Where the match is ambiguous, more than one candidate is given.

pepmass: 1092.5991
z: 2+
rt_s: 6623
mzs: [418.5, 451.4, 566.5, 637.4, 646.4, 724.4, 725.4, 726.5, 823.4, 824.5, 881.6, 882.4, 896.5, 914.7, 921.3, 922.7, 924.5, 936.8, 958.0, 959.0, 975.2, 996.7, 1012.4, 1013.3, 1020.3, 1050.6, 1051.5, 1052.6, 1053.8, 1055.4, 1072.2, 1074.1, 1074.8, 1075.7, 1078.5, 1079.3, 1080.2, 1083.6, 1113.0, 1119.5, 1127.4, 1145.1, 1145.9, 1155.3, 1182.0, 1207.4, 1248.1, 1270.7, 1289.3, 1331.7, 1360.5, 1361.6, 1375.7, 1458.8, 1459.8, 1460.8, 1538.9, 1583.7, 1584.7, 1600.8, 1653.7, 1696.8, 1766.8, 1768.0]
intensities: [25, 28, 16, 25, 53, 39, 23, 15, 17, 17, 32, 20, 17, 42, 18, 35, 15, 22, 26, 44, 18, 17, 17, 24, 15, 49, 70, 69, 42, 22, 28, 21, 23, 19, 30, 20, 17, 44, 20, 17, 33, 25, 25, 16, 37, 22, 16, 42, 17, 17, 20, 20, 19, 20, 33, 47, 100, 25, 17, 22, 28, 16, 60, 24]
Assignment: (tmtpro)-IIDYSQMDELALLSLR
ID confidence: near certain, 99%
Could also be: nothing close
Formula: C91[13C]7H163N21[15N]2O30S
Monoisotopic mass: 2183.1832 Da
Matched intensity: 29%
Bond coverage: 8 of 15
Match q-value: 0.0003
Species: Homo sapiens
Observed mass: 2183.184 Da
Fragment annotation: 418.5 b1+, 646.4 b3+, 896.5 b5+, 914.7 y8+, 996.7 a6+, 1083.6 p-H2O++, 1270.7 b8+, 1375.7 y12+, 1538.9 y13+, 1583.7 b11+, 1584.7 b11+ 13C, 1653.7 y14+, 1696.8 b12+, 1766.8 y15+, 1768.0 y15+ 13C

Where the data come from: The sample derives from Homo sapiens. Recorded for this sample: material: cultured cells; health: pancreatic ductal adenocarcinoma (KRAS mutant); extract: total peptides (global proteome); multiplexed conditions: SCH772984 1 uM vs vehicle (DMSO), 1 h and 24 h; fraction: 8. Peptides were generated by digestion with trypsin. The spectra come from Orbitrap Fusion Lumos, and fragmentation was by CID. Expect fragment mass errors of up to 0.5 m/z.